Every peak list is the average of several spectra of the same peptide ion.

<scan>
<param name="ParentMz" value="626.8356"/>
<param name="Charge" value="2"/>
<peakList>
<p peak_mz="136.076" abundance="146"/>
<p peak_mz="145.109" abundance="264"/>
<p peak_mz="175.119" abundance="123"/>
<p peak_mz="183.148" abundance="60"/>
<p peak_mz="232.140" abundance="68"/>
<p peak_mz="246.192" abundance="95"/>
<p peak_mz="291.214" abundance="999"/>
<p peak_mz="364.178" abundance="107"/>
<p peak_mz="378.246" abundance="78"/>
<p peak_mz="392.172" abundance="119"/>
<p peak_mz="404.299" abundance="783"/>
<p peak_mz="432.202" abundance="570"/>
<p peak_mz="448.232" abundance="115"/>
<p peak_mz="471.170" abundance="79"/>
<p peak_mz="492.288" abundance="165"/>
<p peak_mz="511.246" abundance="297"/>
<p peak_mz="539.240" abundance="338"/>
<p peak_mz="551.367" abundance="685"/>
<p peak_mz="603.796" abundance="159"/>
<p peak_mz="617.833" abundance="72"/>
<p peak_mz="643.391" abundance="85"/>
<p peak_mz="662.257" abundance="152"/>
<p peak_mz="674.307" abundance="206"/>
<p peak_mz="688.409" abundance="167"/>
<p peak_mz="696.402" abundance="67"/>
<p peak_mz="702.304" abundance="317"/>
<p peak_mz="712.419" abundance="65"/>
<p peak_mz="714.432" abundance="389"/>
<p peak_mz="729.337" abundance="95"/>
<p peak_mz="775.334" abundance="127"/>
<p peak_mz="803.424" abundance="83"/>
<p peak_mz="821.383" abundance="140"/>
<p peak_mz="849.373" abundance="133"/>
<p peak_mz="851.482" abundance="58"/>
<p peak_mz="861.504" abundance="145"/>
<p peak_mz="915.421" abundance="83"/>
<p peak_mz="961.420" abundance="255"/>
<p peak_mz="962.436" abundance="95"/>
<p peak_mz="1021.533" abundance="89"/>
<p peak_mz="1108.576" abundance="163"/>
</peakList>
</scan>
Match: (+144.10)-SC(+57.02)FYFLK(+144.10), 99%
Modifications: an iTRAQ 4-plex tag on the N-terminus, carbamidomethylation on C2 and an iTRAQ 4-plex tag on K7
Chemical formula: C55[13C]6H89N11[15N]2O13S
Calculated monoisotopic mass: 1251.6566 Da
Intensity explained: 65%
From protein: Protein DOP1 homolog PFC0245c (PFC0245c, O97239)
Protein's organism: Plasmodium falciparum
Fragment annotation:
291.214,y1+
404.299,y2+
551.367,y3+
714.432,y4+
861.504,y5+
1021.533,y6+
232.140,b1+
392.172,b2+
539.240,b3+
702.304,b4+
849.373,b5+
364.178,a2+
511.246,a3+
674.307,a4+
821.383,a5+
617.833,p-H2O++
471.170,C(+57.02)FY internal
136.076,Y immonium
145.109,whole tag

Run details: Origin (species): Plasmodium falciparum. Fragmentation was carried out by HCD.